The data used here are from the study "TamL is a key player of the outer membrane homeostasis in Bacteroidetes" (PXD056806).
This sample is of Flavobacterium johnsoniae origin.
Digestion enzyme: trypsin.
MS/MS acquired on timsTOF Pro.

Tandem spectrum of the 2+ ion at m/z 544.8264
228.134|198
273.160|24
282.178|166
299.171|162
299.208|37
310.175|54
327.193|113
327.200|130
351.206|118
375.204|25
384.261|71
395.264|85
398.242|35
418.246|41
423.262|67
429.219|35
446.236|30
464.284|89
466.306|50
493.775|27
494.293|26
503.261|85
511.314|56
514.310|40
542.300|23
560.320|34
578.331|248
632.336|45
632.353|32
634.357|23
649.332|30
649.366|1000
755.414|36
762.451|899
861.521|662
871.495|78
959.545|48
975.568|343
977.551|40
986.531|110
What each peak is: b2 = 228.13; LAN internal = 299.17; a3 = 299.21; b3-NH3 = 310.18; b3 = 327.20; y3 = 351.21; NIF internal = 375.20; NVLA internal = 398.24; b4-NH3 = 423.26; ANIF internal = 446.24; y4 = 464.28; b5-NH3 = 494.29; b5 = 511.31; y5 = 578.33; y6-NH3 = 632.34; y6 = 649.37; y7 = 762.45; y8 = 861.52; y9 = 975.57
Possible sequences:
1. LNVLANIFGK, high, 99%
Formula: C51H85N13O13
Precursor mass error: -0.7 ppm
Explained intensity: 78%
Backbone bonds with an ion: 7 of 9
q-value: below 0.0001
Measured neutral mass: 1087.638 Da